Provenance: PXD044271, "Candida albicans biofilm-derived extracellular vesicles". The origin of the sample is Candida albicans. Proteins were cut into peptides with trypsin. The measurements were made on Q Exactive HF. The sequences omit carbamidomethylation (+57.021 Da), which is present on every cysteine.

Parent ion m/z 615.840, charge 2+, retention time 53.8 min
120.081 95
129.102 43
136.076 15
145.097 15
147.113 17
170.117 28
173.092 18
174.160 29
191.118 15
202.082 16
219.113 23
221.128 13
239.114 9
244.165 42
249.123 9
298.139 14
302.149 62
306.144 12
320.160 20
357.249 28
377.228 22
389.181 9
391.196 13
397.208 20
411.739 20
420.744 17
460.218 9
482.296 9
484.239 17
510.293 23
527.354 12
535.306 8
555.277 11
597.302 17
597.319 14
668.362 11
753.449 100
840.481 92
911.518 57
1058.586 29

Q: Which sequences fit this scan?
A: ATFASPEAVLPK
Estimated probability: 0.99
Other candidates: none close

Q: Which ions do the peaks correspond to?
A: 147.113: y1, 244.165: y2, 357.249: y3, 527.354: y5, 753.449: y7, 377.228: y7^2, 840.481: y8, 420.744: y8^2, 911.518: y9, 1058.586: y10, 173.092: b2, 320.160: b3, 391.196: b4, 129.102: y1-H2O, 411.739: y8-H2O^2, 302.149: b3-H2O, 460.218: b5-H2O, 145.097: a2, 191.118: internal FA-CO, 219.113: internal FA, 221.128: internal TF-CO, 249.123: internal TF, 298.139: internal PEA, 306.144: internal FAS, 397.208: internal PEAV, 510.293: internal PEAVL, 120.081: imm(F)

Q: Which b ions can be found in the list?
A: b2, b3 and b4.

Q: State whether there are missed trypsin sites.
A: Missed cleavages: none.

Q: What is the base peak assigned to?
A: The ion observed at m/z 753.449 is y7. It represents the last 7 residues (PEAVLPK), charge 1+.